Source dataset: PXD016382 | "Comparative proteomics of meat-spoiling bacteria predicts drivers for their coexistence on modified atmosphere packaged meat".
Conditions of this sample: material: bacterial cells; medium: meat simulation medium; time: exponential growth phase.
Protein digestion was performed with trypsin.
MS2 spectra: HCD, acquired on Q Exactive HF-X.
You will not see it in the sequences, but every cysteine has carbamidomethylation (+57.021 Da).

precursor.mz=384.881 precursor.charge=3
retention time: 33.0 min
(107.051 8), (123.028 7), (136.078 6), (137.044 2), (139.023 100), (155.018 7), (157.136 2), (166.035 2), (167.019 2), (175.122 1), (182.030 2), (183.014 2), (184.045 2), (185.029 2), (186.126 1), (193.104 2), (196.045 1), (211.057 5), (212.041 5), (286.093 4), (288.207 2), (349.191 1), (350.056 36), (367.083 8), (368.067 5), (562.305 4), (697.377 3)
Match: none found
Measured neutral mass: 1151.621 Da